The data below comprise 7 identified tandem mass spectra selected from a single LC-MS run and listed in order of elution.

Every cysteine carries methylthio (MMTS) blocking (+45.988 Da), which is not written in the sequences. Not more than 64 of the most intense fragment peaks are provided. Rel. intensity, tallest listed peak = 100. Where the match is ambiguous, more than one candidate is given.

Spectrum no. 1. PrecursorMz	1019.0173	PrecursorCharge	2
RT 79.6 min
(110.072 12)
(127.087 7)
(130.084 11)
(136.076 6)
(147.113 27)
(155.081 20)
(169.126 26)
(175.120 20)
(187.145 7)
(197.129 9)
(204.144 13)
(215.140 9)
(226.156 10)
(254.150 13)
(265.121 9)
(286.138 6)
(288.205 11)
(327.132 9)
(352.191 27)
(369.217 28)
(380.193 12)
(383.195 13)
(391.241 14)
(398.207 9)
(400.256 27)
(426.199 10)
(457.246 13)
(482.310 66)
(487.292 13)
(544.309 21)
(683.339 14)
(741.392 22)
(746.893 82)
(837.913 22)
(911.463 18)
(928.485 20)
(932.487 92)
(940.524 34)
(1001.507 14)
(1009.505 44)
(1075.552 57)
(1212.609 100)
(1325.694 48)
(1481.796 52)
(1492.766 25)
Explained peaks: 147.113 y1 +K | 400.256 y4 +GPV | 487.292 y5 +S | 544.309 y6 +G | 928.485 y9 +QQQ | 1075.552 y10 +F | 1212.609 y11 +H | 1325.694 y12 +I | 1481.796 y14 +GV | 741.392 y14++ | 932.487 y18++ | 327.132 b4 | 426.199 b5 +V | 130.084 y1-NH3 | 911.463 y9-NH3 | 398.207 a5 | 1009.505 p-H2O++ | 127.087 internal-GP-CO | 155.081 internal-GP | 197.129 internal-PV | 254.150 internal-GPV | 286.138 internal-VEG | 383.195 internal-GPVE | 110.072 imm. H
Candidate sequences:
1. GDGPVEGVIHFQQQGSGPVK via the M+1 peak | near certain, 99%
Modified residues: none; Elemental formula: C89H138N26O29; Intensity explained: 59%

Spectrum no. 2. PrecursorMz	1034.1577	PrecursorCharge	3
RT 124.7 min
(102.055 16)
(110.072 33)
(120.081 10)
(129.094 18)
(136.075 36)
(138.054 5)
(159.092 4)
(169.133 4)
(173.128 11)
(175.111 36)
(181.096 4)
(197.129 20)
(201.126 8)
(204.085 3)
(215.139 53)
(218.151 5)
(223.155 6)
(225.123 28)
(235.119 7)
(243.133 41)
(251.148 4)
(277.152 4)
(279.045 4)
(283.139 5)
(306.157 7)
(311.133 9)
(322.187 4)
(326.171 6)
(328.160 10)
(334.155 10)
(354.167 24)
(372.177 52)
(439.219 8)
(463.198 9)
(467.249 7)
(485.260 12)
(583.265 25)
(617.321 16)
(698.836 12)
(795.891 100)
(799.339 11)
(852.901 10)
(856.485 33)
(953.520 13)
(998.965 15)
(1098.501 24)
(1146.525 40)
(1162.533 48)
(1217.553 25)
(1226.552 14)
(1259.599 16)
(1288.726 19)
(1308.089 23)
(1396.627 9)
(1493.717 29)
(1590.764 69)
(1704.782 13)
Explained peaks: 235.119 y3++ +MYR | 583.265 y4 +N | 799.339 y6 +TD | 1146.525 y9 +YAL | 1259.599 y10 +I | 698.836 y11++ +H | 1493.717 y12 +P | 1590.764 y13 +P | 795.891 y13++ | 852.901 y14++ +N | 998.965 y16++ +YE | 1098.501 y18++ +AQ | 1162.533 y20++ +GA | 1226.552 y21++ +Q | 1308.089 y22++ +Y | 243.133 b2 +EI | 372.177 b3 +E | 485.260 b4 +L | 1217.553 y21-H2O++ | 225.123 b2-H2O | 354.167 b3-H2O | 467.249 b4-H2O | 102.055 a1 | 215.139 a2 | 223.155 internal-HI-CO | 251.148 internal-HI | 277.152 internal-LY | 328.160 internal-QGAA | 110.072 imm. H | 136.075 imm. Y
Candidate sequences:
1. EIELYQGAAQYENPPHIYALTDNMYR via the M+1 peak | near certain, 99%
Modified residues: none; Elemental formula: C139H203N35O44S; Intensity explained: 73%

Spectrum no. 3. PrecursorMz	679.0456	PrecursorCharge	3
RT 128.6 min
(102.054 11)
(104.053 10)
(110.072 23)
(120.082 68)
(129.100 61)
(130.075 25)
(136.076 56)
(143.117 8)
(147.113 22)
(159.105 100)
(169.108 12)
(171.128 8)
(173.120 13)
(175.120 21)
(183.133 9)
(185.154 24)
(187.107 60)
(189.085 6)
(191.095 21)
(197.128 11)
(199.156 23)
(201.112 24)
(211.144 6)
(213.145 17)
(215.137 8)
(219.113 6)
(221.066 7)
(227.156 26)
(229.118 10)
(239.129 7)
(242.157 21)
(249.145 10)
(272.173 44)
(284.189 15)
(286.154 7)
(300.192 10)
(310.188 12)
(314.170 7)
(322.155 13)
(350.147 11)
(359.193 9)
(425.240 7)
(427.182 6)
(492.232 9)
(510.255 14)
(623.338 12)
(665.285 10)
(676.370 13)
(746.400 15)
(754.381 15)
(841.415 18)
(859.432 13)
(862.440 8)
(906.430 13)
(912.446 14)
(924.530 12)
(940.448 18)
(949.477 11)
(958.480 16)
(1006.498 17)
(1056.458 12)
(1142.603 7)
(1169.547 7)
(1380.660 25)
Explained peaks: 147.113 y1 +K | 623.338 y5 | 754.381 y6 +M | 841.415 y7 +S | 1380.660 y12 | 924.530 y16++ | 187.107 b2 +SV | 300.192 b3 +L | 314.170 internal-AEL | 427.182 internal-PEAE | 102.054 imm. E | 104.053 imm. M | 136.076 imm. Y
Candidate sequences:
1. SVLLLKPEAELSMAEIYK via the M+1 peak | very likely, 90%
Modified residues: none; Elemental formula: C93H156N20O28S; Intensity explained: 23%

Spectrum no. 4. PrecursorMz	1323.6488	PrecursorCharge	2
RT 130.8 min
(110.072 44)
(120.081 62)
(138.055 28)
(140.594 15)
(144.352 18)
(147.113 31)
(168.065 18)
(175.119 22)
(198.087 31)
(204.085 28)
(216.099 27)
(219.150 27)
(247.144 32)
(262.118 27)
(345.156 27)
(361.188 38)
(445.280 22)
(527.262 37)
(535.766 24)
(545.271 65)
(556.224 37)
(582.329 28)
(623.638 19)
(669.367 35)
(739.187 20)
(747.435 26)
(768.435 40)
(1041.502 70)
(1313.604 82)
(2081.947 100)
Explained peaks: 147.113 y1 +K | 445.280 y4 +NIA | 669.367 y6 +SH | 768.435 y7 +V | 1041.502 y18++ | 247.144 b2 +VF | 361.188 b3 +N | 545.271 b5-H2O | 219.150 a2 | 198.087 internal-NT-H2O | 216.099 internal-NT | 262.118 internal-FN | 556.224 internal-PDDLD | 110.072 imm. H | 120.081 imm. F
Candidate sequences:
1. VFNTTPDDLDMHVIYDVSHNIAK via the M+2 peak | very likely, 90%
Modified residues: none; Elemental formula: C117H178N30O38S; Intensity explained: 54%

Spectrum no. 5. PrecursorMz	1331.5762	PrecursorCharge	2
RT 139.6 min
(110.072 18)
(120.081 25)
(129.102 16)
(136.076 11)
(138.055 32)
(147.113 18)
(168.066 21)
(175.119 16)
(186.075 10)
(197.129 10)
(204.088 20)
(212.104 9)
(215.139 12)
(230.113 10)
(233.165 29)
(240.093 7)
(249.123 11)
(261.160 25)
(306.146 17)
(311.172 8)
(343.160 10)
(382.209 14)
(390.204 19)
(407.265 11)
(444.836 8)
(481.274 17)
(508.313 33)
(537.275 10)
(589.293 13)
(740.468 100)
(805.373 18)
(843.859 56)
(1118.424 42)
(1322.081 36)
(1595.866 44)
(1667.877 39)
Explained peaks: 147.113 y1 +K | 407.265 y3 +FI | 508.313 y4 +T | 261.160 b2 +LF | 390.204 b3 +E | 537.275 b4 +F | 805.373 b6 +MH | 843.859 b14++ | 129.102 y1-H2O | 233.165 a2 | 249.123 internal-TF | 343.160 internal-VQD | 110.072 imm. H | 120.081 imm. F
Candidate sequences:
1. LFEFMHETHDGVQDMACDTFIK via the M+2 peak | very likely, 90%
Modified residues: only the fixed ones; Elemental formula: C116H170N28O36S4; Intensity explained: 38%

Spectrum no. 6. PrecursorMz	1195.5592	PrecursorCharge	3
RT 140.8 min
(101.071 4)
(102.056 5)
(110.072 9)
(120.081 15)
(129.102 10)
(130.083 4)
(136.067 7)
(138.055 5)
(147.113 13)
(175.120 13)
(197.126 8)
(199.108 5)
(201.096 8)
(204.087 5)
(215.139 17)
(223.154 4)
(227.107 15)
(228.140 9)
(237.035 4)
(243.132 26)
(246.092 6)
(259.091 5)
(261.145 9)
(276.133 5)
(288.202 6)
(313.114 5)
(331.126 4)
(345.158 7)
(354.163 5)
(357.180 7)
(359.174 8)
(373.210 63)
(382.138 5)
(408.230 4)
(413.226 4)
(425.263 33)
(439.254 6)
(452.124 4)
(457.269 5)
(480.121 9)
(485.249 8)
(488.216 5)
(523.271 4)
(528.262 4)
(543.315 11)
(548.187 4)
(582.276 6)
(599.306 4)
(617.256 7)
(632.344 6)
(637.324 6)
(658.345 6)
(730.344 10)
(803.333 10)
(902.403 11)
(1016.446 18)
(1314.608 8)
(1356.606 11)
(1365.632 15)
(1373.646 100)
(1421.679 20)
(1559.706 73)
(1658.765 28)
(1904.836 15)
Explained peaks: 147.113 y1 +K | 373.210 y3 +PE | 543.315 y5 +GL | 658.345 y6 +D | 902.403 y8 +DE | 1314.608 y23++ | 1421.679 y25++ +LT | 237.035 b2 +CS | 480.121 b5 +DGA | 129.102 y1-H2O | 452.124 a5 | 276.133 internal-GAF | 331.126 internal-SDGA | 101.071 imm. Q | 102.056 imm. E | 120.081 imm. F
Candidate sequences:
1. CSDGAFLLTTTPRPVVVEPMEQFDDEDGLPEK via the M+3 peak | very likely, 90%
Modified residues: only the fixed ones; Elemental formula: C155H241N37O54S3; Intensity explained: 25%

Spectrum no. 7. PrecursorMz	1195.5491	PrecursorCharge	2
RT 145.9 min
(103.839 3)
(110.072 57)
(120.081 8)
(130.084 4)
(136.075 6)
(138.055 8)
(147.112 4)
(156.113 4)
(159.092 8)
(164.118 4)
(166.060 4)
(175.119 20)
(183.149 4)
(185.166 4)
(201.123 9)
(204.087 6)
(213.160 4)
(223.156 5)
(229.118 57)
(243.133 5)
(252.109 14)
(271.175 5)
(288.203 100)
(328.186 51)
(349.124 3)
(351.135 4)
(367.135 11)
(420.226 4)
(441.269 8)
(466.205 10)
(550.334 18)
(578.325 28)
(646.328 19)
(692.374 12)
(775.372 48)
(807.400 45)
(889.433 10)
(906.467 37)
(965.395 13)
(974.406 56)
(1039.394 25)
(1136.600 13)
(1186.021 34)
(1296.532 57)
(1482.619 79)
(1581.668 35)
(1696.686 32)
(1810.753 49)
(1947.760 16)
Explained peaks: 175.119 y1 +R | 288.203 y2 +L | 646.328 y5 +GWD | 775.372 y6 +E | 1039.394 y8 +CD | 1296.532 y11 +GTV | 1482.619 y12 +W | 1581.668 y13 +V | 1696.686 y14 +D | 1810.753 y15 +N | 974.406 y16++ +H | 229.118 b2 +VE | 328.186 b3 +V | 441.269 b4 +L | 578.325 b5 +H | 692.374 b6 +N | 807.400 b7 +D | 906.467 b8 +V | 271.175 y2-NH3 | 965.395 y16-H2O++ | 889.433 b8-NH3 | 201.123 a2 | 550.334 a5 | 1186.021 p-NH3++ | 185.166 internal-VL-CO | 213.160 internal-VL | 252.109 internal-HN | 367.135 internal-HND | 466.205 internal-HNDV | 110.072 imm. H | 159.092 imm. W
Candidate sequences:
1. VEVLHNDVWGTVCDEGWDLR via the M+2 peak | near certain, 99%
Modified residues: only the fixed ones; Elemental formula: C104H154N28O33S2; Intensity explained: 90%

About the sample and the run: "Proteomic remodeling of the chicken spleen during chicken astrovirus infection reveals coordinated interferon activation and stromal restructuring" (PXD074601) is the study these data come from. Sample species: Gallus gallus. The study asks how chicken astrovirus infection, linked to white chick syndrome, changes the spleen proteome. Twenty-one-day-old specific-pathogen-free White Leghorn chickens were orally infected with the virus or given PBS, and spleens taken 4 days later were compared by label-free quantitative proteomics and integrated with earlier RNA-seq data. Conditions of this sample: strain: specific-pathogen-free White Leghorn; material: spleen; time: 4 days post-infection. Proteins were digested with trypsin. Instrument for these spectra: Q Exactive.